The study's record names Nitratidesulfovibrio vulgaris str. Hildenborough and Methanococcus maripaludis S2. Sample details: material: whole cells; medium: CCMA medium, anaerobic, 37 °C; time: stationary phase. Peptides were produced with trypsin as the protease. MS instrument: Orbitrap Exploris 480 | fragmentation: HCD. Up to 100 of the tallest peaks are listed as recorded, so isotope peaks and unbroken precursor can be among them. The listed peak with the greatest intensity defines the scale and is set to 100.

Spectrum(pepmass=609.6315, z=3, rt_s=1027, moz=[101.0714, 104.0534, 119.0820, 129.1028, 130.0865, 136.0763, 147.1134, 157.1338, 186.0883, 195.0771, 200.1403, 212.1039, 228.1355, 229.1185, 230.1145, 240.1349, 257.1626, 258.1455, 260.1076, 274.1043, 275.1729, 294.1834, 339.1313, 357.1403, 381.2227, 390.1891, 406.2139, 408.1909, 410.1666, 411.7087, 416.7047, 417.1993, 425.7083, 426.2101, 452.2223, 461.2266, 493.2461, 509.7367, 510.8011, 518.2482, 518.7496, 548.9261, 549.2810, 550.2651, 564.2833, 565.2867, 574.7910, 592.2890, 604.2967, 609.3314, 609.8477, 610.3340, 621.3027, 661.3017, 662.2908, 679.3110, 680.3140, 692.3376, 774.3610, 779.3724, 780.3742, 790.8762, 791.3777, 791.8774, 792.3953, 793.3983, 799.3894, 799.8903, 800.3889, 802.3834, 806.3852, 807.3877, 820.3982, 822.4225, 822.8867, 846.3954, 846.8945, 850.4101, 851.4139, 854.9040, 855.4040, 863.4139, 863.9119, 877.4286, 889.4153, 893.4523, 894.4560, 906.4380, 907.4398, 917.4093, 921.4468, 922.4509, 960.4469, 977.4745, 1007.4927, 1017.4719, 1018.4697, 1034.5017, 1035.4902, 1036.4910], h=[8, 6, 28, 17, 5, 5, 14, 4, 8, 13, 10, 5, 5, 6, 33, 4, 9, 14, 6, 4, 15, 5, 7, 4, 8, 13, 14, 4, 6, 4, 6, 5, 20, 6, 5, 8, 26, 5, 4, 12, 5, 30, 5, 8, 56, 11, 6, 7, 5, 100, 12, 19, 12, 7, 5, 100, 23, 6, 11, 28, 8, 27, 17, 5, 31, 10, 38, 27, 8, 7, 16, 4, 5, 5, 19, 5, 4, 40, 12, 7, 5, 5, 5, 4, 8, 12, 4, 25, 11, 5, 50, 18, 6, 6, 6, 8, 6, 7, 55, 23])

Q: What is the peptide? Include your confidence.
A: TQYRTEAANLDASMQK (confidence 0.99)

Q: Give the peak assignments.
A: imm. Q (101.07) | imm. M (104.05) | y1-H2O (129.10) | y1-NH3 (130.09) | imm. Y (136.08) | y1 (147.11) | internal-AN (186.09) | internal-NL-CO (200.14) | b2-H2O (212.10) | internal-NL (228.14) | internal-LD (229.12) | b2 (230.11) | y2-H2O (257.16) | y2-NH3 (258.15) | internal-MQ (260.11) | internal-DAS (274.10) | y2 (275.17) | b6++ (390.19) | y3 (406.21) | b7-H2O++ (416.70) | b7-NH3++ (417.20) | b7++ (425.71) | b7++ 13C (426.21) | b8-H2O++ (452.22) | b8++ (461.23) | y4 (493.25) | b9-NH3++ (509.74) | b9++ (518.25) | b9++ 13C (518.75) | b4 (549.28) | internal-YRTE (550.27) | y5 (564.28) | y5 13C (565.29) | b10++ (574.79) | y6-H2O (661.30) | y6-NH3 (662.29) | y6 (679.31) | y6 13C (680.31) | b6 (779.37) | b6 13C (780.37) | y14-NH3++ (790.88) | y14-NH3++ 13C (791.38) | y14-NH3++ 13C2 (791.88) | y7 (792.40) | y7 13C (793.40) | y14++ (799.39) | y14++ 13C (799.89) | y14++ 13C2 (800.39) | b7 (850.41) | b7 13C (851.41) | y15-NH3++ (854.90) | y15-NH3++ 13C (855.40) | y15++ (863.41) | y15++ 13C (863.91) | y8-NH3 (889.42) | a8 (893.45) | a8 13C (894.46) | y8 (906.44) | y8 13C (907.44) | b8 (921.45) | b8 13C (922.45) | y9-NH3 (960.45) | y9 (977.47) | a9 (1007.49) | b9-H2O (1017.47) | b9-H2O 13C (1018.47) | b9 (1035.49) | b9 13C (1036.49)

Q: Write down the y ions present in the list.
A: y1, y2, y3, y4, y5, y6, y7, y8, y9, y14 and y15.